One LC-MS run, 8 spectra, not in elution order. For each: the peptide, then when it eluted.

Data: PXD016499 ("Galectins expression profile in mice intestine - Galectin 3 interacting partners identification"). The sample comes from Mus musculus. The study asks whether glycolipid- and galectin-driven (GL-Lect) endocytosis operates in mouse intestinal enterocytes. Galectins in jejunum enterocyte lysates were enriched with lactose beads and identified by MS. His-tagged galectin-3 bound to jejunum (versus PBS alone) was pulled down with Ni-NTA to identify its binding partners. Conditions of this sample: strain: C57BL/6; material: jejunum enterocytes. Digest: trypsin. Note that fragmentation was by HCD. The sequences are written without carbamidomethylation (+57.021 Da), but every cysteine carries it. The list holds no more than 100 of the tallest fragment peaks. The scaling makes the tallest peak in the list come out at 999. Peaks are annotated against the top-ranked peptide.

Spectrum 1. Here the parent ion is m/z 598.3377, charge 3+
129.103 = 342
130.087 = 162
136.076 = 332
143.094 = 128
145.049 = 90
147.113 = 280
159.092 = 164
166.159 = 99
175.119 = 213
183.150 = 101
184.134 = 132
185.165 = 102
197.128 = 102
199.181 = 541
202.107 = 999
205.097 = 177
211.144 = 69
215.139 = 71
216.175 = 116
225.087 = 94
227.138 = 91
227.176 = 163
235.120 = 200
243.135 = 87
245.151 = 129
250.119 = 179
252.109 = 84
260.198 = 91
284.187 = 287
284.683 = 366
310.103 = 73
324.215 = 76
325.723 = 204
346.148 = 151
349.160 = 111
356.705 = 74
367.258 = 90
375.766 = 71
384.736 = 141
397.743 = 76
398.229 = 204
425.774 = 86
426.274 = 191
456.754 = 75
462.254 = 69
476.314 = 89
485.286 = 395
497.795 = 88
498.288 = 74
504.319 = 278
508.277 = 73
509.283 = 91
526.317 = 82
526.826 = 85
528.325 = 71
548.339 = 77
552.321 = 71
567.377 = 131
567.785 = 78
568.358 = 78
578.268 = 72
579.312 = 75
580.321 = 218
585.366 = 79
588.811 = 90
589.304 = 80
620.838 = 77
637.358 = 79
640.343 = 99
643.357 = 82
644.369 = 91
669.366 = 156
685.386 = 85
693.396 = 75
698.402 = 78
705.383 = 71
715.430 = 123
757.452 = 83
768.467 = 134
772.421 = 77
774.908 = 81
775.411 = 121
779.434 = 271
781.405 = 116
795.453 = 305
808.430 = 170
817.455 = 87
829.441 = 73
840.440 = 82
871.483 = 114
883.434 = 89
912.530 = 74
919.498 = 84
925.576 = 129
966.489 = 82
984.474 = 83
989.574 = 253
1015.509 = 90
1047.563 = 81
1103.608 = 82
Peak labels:
- y1, 147.113
- y2, 260.198
- y4, 508.277
- y5, 579.312
- y7, 779.434
- y9, 989.574
- y10, 1103.608
- y10++, 552.321
- y11++, 620.838
- y12++, 669.366
- b2, 227.176
- b12++, 643.357
- y1-H2O, 129.103
- y1-NH3, 130.087
- y7-CH4SO, 715.430
- y9-CH4SO, 925.576
- y14-H2O++, 774.908
- y14-NH3++, 775.411
- a2, 199.181
Possible identities:
* LLQTPHNPISLAM[Oxidation]TLK | 99%
Eluted at 62.6 min

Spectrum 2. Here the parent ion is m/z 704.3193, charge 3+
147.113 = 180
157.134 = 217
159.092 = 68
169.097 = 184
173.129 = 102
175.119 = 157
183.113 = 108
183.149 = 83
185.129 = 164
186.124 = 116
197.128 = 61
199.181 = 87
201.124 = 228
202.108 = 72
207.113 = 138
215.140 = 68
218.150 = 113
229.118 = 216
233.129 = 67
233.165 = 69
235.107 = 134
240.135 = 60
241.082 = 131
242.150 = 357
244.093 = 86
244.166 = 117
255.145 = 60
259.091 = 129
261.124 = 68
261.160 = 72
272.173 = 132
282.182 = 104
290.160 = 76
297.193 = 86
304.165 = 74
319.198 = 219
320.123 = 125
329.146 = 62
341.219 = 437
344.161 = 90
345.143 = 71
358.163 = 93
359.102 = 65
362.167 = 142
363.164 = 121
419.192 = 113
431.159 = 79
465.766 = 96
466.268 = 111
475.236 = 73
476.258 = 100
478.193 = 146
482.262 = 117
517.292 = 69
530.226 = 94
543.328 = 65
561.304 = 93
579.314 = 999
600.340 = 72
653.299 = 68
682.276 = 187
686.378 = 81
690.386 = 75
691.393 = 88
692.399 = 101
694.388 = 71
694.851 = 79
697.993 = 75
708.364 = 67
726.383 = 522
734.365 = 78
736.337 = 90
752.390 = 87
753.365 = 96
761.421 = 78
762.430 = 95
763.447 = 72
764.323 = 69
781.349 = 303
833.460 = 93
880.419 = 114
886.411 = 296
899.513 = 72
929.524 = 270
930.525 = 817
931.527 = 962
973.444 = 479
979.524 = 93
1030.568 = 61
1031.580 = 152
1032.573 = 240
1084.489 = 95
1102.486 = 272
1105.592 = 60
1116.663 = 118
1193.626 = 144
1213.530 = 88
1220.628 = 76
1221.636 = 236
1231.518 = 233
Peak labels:
- y1, 147.113
- y2, 218.150
- y3, 319.198
- y4, 482.262
- y5, 579.314
- y5++, 290.160
- y6, 726.383
- y7, 886.411
- y8, 973.444
- y9, 1102.486
- y10, 1231.518
- b2, 235.107
- b3, 363.164
- b4, 478.193
- b6, 682.276
- b7, 781.349
- b8, 880.419
- y2-NH3, 201.124
- y5-H2O, 561.304
- y6-H2O, 708.364
- y10-H2O, 1213.530
- b7-NH3, 764.323
- a2, 207.113
- int FGV, 304.165
- int DFG, 320.123
- int VEE, 358.163
- int DFGV, 419.192
Possible identities:
* YAQDFGVVEESCFPYTAK | 99%
Eluted at 73.9 min

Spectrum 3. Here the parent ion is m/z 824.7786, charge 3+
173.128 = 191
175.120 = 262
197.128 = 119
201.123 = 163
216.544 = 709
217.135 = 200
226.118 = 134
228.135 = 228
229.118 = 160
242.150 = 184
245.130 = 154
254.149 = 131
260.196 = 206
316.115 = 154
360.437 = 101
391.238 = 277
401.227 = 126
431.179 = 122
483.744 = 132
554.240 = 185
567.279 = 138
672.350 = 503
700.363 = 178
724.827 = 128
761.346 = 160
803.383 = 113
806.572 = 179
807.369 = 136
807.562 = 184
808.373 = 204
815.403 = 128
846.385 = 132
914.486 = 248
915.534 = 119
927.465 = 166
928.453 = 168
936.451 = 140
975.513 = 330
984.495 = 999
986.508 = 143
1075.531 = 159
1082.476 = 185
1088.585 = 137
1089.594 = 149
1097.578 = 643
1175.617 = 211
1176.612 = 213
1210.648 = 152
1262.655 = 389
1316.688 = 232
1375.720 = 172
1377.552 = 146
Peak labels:
- y2, 260.196
- y3, 391.238
- y8, 975.513
- y9, 1088.585
- y10, 1175.617
- y11, 1262.655
- y12, 1375.720
- b5, 672.350
- b8, 927.465
- b9, 984.495
- b10, 1097.578
- b11, 1210.648
- b17++, 928.453
- b9-H2O++, 483.744
- y9 iso1, 1089.594
- y10 iso1, 1176.612
Possible identities:
* RIECLPASGLLSSLDQDLLMLK | 99%
Eluted at 101.4 min

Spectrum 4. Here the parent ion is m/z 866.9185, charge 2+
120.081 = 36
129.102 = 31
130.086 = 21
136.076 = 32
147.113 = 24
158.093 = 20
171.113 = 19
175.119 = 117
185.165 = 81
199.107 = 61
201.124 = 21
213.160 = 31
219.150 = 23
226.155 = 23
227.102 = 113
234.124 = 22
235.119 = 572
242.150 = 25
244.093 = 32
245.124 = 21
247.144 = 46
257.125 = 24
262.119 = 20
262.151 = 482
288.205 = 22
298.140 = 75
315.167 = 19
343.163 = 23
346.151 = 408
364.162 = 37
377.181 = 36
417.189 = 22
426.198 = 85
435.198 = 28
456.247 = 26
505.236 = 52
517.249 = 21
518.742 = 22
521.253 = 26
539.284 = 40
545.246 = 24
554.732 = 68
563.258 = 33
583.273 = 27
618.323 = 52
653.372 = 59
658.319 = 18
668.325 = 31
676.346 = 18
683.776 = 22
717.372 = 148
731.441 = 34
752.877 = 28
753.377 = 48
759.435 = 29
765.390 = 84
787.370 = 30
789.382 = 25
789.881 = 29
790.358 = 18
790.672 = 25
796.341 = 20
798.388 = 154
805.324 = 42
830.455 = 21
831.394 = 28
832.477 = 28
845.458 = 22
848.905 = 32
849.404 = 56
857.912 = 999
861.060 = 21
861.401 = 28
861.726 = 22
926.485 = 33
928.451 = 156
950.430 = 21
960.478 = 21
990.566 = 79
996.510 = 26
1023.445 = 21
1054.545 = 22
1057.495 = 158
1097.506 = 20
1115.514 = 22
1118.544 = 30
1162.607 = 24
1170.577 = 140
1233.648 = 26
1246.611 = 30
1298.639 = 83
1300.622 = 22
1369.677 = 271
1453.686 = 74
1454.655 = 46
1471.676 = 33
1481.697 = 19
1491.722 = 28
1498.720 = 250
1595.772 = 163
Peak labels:
- y1, 175.119
- y2, 262.151
- y3, 377.181
- y4, 505.236
- y5, 618.323
- y6, 765.390
- y7, 928.451
- y8, 1057.495
- y9, 1170.577
- y10, 1298.639
- y11, 1369.677
- y12, 1498.720
- y13, 1595.772
- y13++, 798.388
- b2, 235.119
- b3, 364.162
- b4, 435.198
- b5, 563.258
- b6, 676.346
- b9, 1115.514
- b12, 1471.676
- y1-NH3, 158.093
- y2-NH3, 245.124
- y12-NH3, 1481.697
- y13-H2O++, 789.382
- y13-NH3++, 789.881
- b3-H2O, 346.151
- b4-H2O, 417.189
- b5-H2O, 545.246
- b7-H2O, 787.370
- b8-H2O, 950.430
- b9-H2O, 1097.506
- b12-H2O, 1453.686
- b12-NH3, 1454.655
- p-H2O++, 857.912
- int PE-CO, 199.107
- int PE, 227.102
- int QL, 242.150
- int QD, 244.093
- int PEA, 298.140
- int PEAQ, 426.198
- int PEAQL, 539.284
- int PEAQLE, 668.325
- imm. F, 120.081
- imm. Y, 136.076
Possible identities:
* HPEAQLEYFIQDSR | 99%
Eluted at 59.4 min

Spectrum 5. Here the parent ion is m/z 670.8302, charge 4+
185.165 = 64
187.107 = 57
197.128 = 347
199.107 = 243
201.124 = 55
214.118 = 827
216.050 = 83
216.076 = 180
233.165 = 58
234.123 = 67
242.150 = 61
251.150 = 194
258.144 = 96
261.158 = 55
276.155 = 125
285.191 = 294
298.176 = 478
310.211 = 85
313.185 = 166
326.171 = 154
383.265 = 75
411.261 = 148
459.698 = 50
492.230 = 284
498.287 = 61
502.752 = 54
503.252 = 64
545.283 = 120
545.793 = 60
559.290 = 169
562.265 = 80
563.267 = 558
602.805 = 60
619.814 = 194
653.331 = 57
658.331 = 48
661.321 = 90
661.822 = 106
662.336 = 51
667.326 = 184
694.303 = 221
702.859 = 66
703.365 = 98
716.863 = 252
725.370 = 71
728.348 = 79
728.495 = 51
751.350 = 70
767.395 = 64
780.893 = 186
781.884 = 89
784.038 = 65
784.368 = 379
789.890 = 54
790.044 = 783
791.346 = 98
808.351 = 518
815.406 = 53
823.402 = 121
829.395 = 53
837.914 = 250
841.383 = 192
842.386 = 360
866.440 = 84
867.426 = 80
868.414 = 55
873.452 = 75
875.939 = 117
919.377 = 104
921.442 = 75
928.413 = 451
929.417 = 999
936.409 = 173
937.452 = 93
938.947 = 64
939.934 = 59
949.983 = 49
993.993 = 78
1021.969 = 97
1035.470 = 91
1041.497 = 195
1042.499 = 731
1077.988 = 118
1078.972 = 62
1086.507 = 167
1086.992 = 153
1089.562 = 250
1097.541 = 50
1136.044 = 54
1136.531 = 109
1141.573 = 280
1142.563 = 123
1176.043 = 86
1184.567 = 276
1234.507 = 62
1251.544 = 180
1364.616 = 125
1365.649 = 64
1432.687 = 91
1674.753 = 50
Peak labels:
- y2, 276.155
- y4, 492.230
- y5, 563.267
- y6, 694.303
- y7, 808.351
- y8, 936.409
- y9, 1035.470
- y11, 1251.544
- y12, 1364.616
- y13++, 751.350
- y17++, 1021.969
- y18++, 1086.507
- y19++, 1136.044
- y20++, 1184.567
- y20+++, 790.044
- b3, 214.118
- b4, 313.185
- b18++, 993.993
- y2-H2O, 258.144
- y8-NH3, 919.377
- y8-H2O++, 459.698
- y11-NH3, 1234.507
- y16-NH3++, 939.934
- y18-NH3++, 1077.988
- y20-NH3++, 1176.043
- b8-H2O, 767.395
- a4, 285.191
- int AAV, 242.150
- int PVE, 326.171
Possible identities:
* AAAVPVEFKEHHLSEVQNMASEEK | 99%
Eluted at 49.0 min

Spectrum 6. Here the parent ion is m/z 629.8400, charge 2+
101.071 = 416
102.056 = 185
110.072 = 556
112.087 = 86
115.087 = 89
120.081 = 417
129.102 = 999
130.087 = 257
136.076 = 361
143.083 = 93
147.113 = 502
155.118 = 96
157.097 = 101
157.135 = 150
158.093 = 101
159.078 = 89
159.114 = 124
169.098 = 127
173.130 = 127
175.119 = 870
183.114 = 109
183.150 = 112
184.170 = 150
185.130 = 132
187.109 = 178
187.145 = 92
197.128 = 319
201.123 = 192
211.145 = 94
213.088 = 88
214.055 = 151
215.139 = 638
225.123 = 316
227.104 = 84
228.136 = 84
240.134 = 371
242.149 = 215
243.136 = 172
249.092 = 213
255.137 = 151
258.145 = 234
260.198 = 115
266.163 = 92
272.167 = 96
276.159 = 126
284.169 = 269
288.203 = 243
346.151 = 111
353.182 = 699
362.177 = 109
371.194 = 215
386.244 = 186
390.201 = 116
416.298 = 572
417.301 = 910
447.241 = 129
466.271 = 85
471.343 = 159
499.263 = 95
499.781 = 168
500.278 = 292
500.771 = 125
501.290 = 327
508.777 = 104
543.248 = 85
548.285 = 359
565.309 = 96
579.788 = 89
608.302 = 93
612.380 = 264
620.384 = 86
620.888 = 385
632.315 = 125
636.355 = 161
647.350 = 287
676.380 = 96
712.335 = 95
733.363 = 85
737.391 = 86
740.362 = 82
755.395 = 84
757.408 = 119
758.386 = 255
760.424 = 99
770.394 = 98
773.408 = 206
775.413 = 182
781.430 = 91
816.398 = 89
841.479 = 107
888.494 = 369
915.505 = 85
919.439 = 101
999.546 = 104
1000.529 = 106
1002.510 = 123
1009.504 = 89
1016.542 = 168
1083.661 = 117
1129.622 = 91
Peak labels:
- y1, 147.113
- y2, 284.169
- y3, 447.241
- y4, 548.285
- y5, 647.350
- y6, 775.413
- y7, 888.494
- y8, 1016.542
- y8++, 508.777
- y9, 1129.622
- b2, 243.136
- b3, 371.194
- y1-H2O, 129.102
- y1-NH3, 130.087
- y2-H2O, 266.163
- y6-H2O, 757.408
- y6-NH3, 758.386
- y8-NH3, 999.546
- y8-H2O++, 499.781
- b2-H2O, 225.123
- b3-H2O, 353.182
- b4-H2O, 466.271
- a1, 102.056
- a2, 215.139
- imm. Q, 101.071
- imm. H, 110.072
- imm. Y, 136.076
Possible identities:
* ELQLQVTYHK | 90%
Eluted at 43.4 min

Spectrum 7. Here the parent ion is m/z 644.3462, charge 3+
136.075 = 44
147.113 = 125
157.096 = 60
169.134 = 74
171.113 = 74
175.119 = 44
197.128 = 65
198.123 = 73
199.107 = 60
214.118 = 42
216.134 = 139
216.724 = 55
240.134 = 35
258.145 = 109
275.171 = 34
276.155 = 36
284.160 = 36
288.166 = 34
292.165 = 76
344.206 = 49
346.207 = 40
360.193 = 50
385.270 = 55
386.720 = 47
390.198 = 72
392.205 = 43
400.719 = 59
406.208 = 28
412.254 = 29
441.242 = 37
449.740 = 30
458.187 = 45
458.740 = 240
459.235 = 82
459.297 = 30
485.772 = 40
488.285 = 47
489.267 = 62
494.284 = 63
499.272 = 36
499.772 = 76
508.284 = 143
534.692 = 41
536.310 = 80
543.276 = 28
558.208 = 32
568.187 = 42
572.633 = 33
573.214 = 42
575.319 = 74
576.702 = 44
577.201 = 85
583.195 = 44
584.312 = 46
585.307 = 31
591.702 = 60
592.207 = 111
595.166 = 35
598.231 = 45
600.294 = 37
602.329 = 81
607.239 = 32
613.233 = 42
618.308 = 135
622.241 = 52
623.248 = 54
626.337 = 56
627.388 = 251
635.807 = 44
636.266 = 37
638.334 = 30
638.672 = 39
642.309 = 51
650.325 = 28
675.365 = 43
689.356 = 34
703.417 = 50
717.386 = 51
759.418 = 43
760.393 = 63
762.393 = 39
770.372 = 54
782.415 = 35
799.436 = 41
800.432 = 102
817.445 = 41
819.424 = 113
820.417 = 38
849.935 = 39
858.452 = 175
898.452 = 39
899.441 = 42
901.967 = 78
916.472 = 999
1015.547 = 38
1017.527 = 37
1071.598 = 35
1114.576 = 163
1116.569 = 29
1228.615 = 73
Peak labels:
- y1, 147.113
- y2, 275.171
- y3, 346.207
- y4, 459.297
- y6, 675.365
- y7, 762.393
- y8, 819.424
- y9, 916.472
- y9++, 458.740
- y10, 1017.527
- y11, 1114.576
- y12, 1228.615
- y14++, 760.393
- y16++, 858.452
- y16+++, 572.633
- y17++, 901.967
- b2, 216.134
- b3++, 157.096
- b4, 412.254
- b5, 575.319
- b5++, 288.166
- b6, 703.417
- b7, 817.445
- b9, 1015.547
- b9++, 508.284
- y2-NH3, 258.145
- y9-H2O, 898.452
- y9-NH3, 899.441
- y9-H2O++, 449.740
- y16-NH3++, 849.935
- b2-H2O, 198.123
- b2-NH3, 199.107
- b7-H2O, 799.436
- b7-NH3, 800.432
- b7-NH3++, 400.719
- b9-H2O++, 499.272
- b9-NH3++, 499.772
- b16-NH3++, 820.417
- p-H2O+++, 638.334
- p-NH3+++, 638.672
- int PV-CO, 169.134
- int PV, 197.128
- int SPV, 284.160
- int YK, 292.165
- int PVY, 360.193
- int YKN, 406.208
- int PGSSE, 458.187
- int PVYK, 488.285
- int PVYKN, 602.329
- imm. Y, 136.075
Possible identities:
* KSPVYKNPTPGSSELAQK | 99%
Eluted at 27.9 min

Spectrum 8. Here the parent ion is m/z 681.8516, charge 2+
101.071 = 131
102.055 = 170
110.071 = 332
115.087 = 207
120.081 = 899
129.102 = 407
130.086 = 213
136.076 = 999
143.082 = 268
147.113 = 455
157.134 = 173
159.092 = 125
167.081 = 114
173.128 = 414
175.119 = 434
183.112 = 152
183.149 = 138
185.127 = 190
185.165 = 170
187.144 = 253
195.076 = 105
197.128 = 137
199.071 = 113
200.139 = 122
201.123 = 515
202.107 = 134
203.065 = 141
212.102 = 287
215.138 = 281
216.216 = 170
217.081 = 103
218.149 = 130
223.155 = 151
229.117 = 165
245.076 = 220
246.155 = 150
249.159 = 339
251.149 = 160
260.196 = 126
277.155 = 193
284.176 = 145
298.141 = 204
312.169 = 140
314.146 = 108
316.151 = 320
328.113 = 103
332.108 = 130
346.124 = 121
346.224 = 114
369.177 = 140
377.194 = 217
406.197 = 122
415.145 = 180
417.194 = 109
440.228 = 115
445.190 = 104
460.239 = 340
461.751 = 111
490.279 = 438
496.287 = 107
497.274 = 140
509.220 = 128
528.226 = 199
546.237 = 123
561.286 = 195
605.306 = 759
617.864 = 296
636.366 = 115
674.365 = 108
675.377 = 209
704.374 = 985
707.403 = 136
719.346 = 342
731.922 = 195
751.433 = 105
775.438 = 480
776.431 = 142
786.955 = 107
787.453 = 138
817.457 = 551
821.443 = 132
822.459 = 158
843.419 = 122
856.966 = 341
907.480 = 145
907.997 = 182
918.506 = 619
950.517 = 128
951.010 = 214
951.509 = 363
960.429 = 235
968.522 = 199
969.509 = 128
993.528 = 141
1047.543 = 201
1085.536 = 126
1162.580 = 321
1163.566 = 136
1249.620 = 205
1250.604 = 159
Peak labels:
- y1, 175.119
- y2, 246.155
- y3, 377.194
- y4, 490.279
- y5, 605.306
- y6, 704.374
- y7, 817.457
- y8, 918.506
- y9, 1047.543
- y10, 1162.580
- y11, 1249.620
- b2, 201.123
- b3, 316.151
- b4, 445.190
- b5, 546.237
- b2-H2O, 183.112
- b3-H2O, 298.141
- b5-H2O, 528.226
- a2, 173.128
- a4, 417.194
- int DET-H2O, 328.113
- int SDE, 332.108
- int DET, 346.124
- imm. E, 102.055
Possible identities:
* LSDETLVDIMAR | 99%
Eluted at 76.7 min